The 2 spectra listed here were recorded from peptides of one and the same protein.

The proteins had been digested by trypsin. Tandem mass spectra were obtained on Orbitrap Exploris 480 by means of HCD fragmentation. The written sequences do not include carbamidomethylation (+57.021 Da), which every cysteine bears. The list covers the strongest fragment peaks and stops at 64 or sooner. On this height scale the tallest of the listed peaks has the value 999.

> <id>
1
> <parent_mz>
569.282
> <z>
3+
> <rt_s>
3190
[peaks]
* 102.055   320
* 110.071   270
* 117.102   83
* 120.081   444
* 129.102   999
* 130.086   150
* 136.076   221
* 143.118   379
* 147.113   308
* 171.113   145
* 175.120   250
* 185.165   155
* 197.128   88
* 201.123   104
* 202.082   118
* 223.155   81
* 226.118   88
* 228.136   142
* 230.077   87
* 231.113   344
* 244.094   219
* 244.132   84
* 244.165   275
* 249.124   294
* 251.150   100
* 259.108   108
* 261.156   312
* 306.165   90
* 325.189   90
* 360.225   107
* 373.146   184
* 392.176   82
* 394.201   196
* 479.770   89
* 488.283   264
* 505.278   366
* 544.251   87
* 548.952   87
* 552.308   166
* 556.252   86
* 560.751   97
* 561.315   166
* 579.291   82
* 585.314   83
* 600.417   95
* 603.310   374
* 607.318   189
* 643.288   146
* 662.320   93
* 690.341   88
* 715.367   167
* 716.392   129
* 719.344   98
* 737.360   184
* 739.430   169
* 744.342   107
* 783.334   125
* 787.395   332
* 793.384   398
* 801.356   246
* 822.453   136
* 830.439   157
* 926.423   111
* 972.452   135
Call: EFNEEVKNIDGAVNK
Chance of being right: 90%
Labelled peaks:
129.10 → y1-H2O
120.08 → immonium F
603.31 → y6
102.06 → a1
261.16 → y2
147.11 → y1
249.12 → a2
488.28 → y5
244.09 → int(DGA)
715.37 → y13++
830.44 → y8
130.09 → y1-NH3
228.14 → int(GAV)
972.45 → b8-H2O
716.39 → y7
259.11 → b2-H2O
360.23 → y3
479.77 → y9++
244.13 → y2-NH3
585.31 → y11-NH3++

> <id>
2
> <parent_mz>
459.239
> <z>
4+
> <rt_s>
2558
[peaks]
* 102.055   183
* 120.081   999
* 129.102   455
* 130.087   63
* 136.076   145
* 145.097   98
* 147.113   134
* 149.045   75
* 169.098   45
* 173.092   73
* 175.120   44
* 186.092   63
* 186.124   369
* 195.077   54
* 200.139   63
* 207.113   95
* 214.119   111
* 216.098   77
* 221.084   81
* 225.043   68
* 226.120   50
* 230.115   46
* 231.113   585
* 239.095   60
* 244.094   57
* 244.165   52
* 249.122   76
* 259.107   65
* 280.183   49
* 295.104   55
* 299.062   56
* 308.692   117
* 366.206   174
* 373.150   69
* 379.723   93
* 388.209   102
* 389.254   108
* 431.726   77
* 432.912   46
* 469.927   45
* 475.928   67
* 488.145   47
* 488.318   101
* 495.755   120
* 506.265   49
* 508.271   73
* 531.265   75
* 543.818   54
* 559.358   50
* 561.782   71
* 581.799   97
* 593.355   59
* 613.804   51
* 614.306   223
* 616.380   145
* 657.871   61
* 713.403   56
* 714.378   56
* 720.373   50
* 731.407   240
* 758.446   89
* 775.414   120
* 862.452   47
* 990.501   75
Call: EFNEEVKNIDGAVNKK
Chance of being right: 99%
Labelled peaks:
120.08 → immonium F
129.10 → y1-H2O
731.41 → y7
102.06 → a1
366.21 → y7++
616.38 → y6
147.11 → y1
308.69 → y6++
389.25 → y3
488.32 → y4
249.12 → a2
373.15 → b3-H2O
259.11 → b2-H2O
130.09 → y1-NH3
657.87 → y12++
593.36 → y11++
244.09 → int(DGA)
713.40 → y7-H2O
714.38 → y7-NH3
543.82 → y10++
559.36 → y5
280.18 → y5++

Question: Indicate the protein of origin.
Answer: Tetratricopeptide repeat protein (DWX27_16610, A0A412P5Y6, Bacteroides intestinalis).

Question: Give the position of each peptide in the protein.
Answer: EFNEEVKNIDGAVNK (200-214), EFNEEVKNIDGAVNKK (200-215).

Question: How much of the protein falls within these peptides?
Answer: In residues: 16 of 563, or 3%.